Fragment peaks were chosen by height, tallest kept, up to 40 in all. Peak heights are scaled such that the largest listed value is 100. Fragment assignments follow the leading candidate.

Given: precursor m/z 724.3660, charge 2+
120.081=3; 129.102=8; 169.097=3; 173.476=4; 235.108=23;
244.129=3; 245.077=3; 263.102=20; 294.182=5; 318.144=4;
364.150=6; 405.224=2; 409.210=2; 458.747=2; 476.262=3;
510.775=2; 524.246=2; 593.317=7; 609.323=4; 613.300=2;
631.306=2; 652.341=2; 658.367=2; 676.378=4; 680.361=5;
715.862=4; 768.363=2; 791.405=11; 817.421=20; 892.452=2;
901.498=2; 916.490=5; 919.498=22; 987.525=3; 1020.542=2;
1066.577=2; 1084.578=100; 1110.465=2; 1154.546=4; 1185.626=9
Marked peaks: {"y2": 294.182, "y3": 409.210, "y5": 609.323, "y6": 680.361, "y7": 817.421, "y8": 916.490, "y8(2+)": 458.747, "y9": 987.525, "y10": 1084.578, "y11": 1185.626, "y11(2+)": 593.317, "b2": 263.102, "b3": 364.150, "b6": 631.306, "b7": 768.363, "b11": 1154.546, "y10-H2O": 1066.577, "b6-H2O": 613.300, "a2": 235.108, "int PA": 169.097, "int DK": 244.129, "int PAVH": 405.224, "int PAVHA": 476.262, "imm F": 120.081}
Likeliest peptide: DFTPAVHASLDKF
Match probability: 99%
Mods: none
Formula: C67H98N16O20
Intensity explained: 76%
Backbone bonds with an ion: 9 of 12
Protein: Hemoglobin subunit alpha (HBA, P01966)
Species: Bos taurus
Neutral mass: 1446.717 Da
Stretches of unproven order: D1-F2, S9-L10, K12-F13

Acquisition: The sample material stems from Homo sapiens. Experimental condition: material: B lymphoblastoid cells (EBV-transformed), HLA-DQ8 immunopurified peptides; extract: anti-HLA-DQ immunoaffinity, acid elution. Proteolytic digestion was not part of the sample preparation. Tandem mass spectra were obtained on Orbitrap Fusion.